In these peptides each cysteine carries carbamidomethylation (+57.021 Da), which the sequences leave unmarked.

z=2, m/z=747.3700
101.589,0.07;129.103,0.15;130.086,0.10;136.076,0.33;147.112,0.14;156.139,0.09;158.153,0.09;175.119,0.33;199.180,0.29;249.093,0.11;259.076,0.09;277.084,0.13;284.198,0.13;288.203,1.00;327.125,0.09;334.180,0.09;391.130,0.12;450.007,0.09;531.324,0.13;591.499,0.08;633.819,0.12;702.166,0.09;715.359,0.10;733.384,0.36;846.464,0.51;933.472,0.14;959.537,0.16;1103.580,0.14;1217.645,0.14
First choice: M(+15.99)ENGSILSDKDLR (confidence 99%)
Error: +4.2 ppm
Explained intensity: 54%
Bonds covered: 7 of 12
Neutral mass: 1492.725 Da
Residues the ladder does not order: M1-E2, G4-I6, S8-D9, K10-D11
Labelled peaks: y1+ = 175.119; a2+ = 249.093; b2-H2O+ = 259.076; b2+ = 277.084; y2+ = 288.203; b3+ = 391.130; y4+ = 531.324; y6+ = 733.384; y7+ = 846.464; y11+ = 1217.645

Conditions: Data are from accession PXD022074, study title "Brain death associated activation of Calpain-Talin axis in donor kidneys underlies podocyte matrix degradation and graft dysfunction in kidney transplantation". Source organism: Homo sapiens. Experimental condition: run type: fraction series; material: kidney cortex biopsy, pooled; fraction: gel slice 13. The peptides come from proteins digested with trypsin. Measured on Q Exactive HF.